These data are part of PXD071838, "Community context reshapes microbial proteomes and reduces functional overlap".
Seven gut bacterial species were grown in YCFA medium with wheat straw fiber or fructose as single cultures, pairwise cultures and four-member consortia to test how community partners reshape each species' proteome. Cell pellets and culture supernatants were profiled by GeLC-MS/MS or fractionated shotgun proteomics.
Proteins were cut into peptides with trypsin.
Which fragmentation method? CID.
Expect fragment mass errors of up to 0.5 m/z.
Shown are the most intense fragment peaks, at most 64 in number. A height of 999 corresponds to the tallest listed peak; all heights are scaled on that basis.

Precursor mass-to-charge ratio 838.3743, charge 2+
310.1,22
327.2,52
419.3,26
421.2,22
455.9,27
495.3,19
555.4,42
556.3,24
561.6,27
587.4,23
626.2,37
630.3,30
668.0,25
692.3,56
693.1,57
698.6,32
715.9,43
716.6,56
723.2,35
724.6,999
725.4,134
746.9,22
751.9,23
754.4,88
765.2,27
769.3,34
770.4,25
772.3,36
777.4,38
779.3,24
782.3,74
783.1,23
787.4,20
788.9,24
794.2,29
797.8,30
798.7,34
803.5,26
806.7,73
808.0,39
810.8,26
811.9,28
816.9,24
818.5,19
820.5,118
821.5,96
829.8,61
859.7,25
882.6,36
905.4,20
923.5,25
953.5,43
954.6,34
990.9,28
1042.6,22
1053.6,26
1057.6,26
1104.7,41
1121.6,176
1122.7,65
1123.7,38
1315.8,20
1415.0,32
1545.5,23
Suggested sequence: LDPNDPAAQMQNSM[Oxidation]K
Assignment confidence: 95%
Also possible: none in contention
Monoisotopic mass: 1674.7342 Da
Error: -0.1 ppm
Share of listed intensity explained: 44%
Cleavages seen: 7 of 14
Taxon: Butyrivibrio fibrisolvens
Precursor neutral mass: 1674.734 Da
Residues the ladder does not order: L1-D2, P3-D5, P6-A7, N12-K15
Fragment annotation:
m/z 495.3: y4
m/z 754.4: y6
m/z 882.6: y7
m/z 953.5: y8
m/z 1121.6: y10
m/z 724.6: y13^2+
m/z 555.4: b5
m/z 1053.6: b10
m/z 777.4: b8-17
m/z 905.4: b9-17
m/z 1122.7: y10 M+1